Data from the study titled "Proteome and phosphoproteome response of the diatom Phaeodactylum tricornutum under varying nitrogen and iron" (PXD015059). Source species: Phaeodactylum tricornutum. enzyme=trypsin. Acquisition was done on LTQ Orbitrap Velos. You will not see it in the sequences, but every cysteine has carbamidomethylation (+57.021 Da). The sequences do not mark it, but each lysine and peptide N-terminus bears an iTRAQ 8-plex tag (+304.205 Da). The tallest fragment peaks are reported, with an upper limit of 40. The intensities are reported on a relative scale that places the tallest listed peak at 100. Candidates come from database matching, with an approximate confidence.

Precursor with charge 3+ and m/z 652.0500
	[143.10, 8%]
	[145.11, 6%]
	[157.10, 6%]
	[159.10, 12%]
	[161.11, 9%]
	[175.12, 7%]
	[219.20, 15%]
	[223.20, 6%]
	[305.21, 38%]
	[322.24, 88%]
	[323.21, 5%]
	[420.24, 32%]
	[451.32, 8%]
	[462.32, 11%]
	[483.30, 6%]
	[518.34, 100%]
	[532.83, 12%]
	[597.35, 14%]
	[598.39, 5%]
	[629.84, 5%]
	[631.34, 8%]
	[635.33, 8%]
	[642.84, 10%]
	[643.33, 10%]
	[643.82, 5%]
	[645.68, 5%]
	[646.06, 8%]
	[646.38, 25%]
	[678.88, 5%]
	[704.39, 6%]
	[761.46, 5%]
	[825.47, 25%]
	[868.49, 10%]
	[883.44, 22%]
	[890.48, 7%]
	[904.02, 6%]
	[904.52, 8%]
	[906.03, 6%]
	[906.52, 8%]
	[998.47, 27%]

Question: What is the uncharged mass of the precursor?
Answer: Neutral mass: 1953.128 Da; formula: (m/z − 1.00728) × 3.

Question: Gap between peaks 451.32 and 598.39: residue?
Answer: The gap is 147.07, which matches phenylalanine (F), residue mass 147.07.

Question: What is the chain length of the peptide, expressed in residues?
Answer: A total of 8 residues.

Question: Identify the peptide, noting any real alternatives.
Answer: KNNVEYFK
How sure: almost certain, 98%
Other contenders: nothing close

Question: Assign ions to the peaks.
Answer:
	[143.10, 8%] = ?
	[145.11, 6%] = ?
	[157.10, 6%] = ?
	[159.10, 12%] = ?
	[161.11, 9%] = ?
	[175.12, 7%] = ?
	[219.20, 15%] = ?
	[223.20, 6%] = ?
	[305.21, 38%] = tag ion
	[322.24, 88%] = ?
	[323.21, 5%] = ?
	[420.24, 32%] = ?
	[451.32, 8%] = y(1)
	[462.32, 11%] = ?
	[483.30, 6%] = b(3)^2
	[518.34, 100%] = ?
	[532.83, 12%] = b(4)^2
	[597.35, 14%] = b(5)^2
	[598.39, 5%] = y(2)
	[629.84, 5%] = ?
	[631.34, 8%] = ?
	[635.33, 8%] = ?
	[642.84, 10%] = ?
	[643.33, 10%] = ?
	[643.82, 5%] = ?
	[645.68, 5%] = ?
	[646.06, 8%] = parent-18^3
	[646.38, 25%] = parent-17^3
	[678.88, 5%] = b(6)^2
	[704.39, 6%] = ?
	[761.46, 5%] = y(3)
	[825.47, 25%] = ?
	[868.49, 10%] = ?
	[883.44, 22%] = ?
	[890.48, 7%] = y(4)
	[904.02, 6%] = ?
	[904.52, 8%] = ?
	[906.03, 6%] = ?
	[906.52, 8%] = ?
	[998.47, 27%] = ?